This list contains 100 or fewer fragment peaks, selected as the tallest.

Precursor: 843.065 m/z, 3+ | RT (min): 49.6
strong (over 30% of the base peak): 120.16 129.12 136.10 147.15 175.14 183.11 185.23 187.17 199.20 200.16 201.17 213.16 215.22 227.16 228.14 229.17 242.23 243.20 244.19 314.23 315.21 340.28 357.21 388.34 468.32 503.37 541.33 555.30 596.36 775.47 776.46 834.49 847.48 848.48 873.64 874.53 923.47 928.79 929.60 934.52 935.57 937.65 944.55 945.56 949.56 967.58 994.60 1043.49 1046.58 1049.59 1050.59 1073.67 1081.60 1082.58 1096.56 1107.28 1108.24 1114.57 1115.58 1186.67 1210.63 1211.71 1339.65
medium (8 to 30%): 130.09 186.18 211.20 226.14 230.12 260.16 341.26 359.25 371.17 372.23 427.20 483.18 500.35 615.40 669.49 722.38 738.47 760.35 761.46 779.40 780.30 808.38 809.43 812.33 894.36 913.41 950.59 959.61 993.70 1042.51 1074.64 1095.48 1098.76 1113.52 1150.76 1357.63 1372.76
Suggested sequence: LNSPELQGADYEEFSSQEDKLK
Confidence: very high
Intensity explained: 32%
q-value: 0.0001
Protein's organism: Exaiptasia diaphana
Order not fixed by the main ion series: L1-N2, P4-E5, G8-Y11, Q17-E18
Peaks accounted for: 228.14 -> b2, 873.64 -> y15 2+, 120.16 -> imm(F), 129.12 -> y1-H2O, 1107.28 -> y19 2+, 136.10 -> imm(Y), 934.52 -> y8, 1081.60 -> y9, 847.48 -> y7, 935.57 -> y8 isotope, 1210.63 -> y10, 147.15 -> y1, 242.23 -> y2-H2O, 1082.58 -> y9 isotope, 937.65 -> y16 2+, 388.34 -> y3, 848.48 -> y7 isotope, 541.33 -> b5, 503.37 -> y4, 1339.65 -> y11, 211.20 -> b2-NH3, 1150.76 -> y20 2+, 760.35 -> y6, 615.40 -> y5-NH3, 738.47 -> y19 3+, 260.16 -> y2

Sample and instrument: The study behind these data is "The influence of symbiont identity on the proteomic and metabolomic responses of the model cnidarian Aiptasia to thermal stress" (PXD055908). Taxon: Exaiptasia diaphana. The sample: material: host tissue fraction (symbionts removed). Protease: trypsin. Which instrument and fragmentation? Orbitrap Fusion Lumos and HCD. Fragments were measured at unit resolution, so match them within 0.5 m/z.